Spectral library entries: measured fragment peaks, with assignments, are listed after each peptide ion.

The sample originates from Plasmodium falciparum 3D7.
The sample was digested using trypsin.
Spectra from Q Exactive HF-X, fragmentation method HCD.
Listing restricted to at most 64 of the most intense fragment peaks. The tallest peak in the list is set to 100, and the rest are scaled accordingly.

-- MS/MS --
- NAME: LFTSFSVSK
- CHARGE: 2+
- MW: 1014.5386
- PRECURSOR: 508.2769
      m/z        RA       Ion
   72.082        19 immonium V
   74.061         7 immonium T
   75.045        14
   84.045        11
   84.082        21 immonium K-NH3
   86.097        93 immonium L/I
  120.081       100 immonium F
  129.103        46    y1-H2O
  131.071        20
  144.066        22
  147.113        23        y1
  189.087        23 TS internal
  217.082         9
  233.165        42        a2
  234.145        11        y2
  248.162        10
  261.160        15        b2
  277.119         7
  318.145         3
  329.225         2
  333.213         3        y3
  390.203         5
  405.178         7
  411.227         8
  416.194         3
  420.247         5        y4
  423.189         3 TSFS internal
  488.279         5
  524.311        10
  567.313         4        y5
  635.345         3
  636.329         3    y6-H2O
  653.351         8
  654.354        12        y6
  689.388         4
  755.393        31        y7
  765.376         2
  782.395         2
  800.414         8
  802.469         6
  884.454         3    y8-H2O
  902.465         6        y8
Match confidence: 0.99